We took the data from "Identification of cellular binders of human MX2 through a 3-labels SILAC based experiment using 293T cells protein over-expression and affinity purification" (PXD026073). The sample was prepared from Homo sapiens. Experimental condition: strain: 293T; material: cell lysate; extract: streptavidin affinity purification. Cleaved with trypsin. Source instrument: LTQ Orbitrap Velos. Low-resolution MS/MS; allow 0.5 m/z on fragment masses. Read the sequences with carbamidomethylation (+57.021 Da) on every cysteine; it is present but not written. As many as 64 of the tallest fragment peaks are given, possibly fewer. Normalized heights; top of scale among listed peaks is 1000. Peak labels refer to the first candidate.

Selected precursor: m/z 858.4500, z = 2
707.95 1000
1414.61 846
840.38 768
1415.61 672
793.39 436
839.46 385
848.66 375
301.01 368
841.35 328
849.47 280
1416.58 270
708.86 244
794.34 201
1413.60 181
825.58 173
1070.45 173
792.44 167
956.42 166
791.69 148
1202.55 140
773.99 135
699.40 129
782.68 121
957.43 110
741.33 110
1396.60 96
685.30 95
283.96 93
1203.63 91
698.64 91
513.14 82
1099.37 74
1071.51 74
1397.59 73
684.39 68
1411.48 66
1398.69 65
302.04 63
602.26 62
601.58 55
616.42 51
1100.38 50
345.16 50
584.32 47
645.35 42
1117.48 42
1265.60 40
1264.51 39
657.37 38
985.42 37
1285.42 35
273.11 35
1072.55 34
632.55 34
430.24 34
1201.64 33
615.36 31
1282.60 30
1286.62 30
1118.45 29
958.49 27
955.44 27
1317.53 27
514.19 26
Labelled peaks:
mz,ion
430.24,y3 +K(+4.03)FK(+4.03)
616.42,y5 +GE
602.26,y10++
301.01,b2 +YH
513.14,b4 +PD
645.35,b5 +K(+4.03)
699.40,y12-H2O++
741.33,b6-H2O
273.11,a2
514.19,b4 13C
Matches:
1. YHPDK(+4.03)NPDEGEK(+4.03)FK(+4.03) - 0.45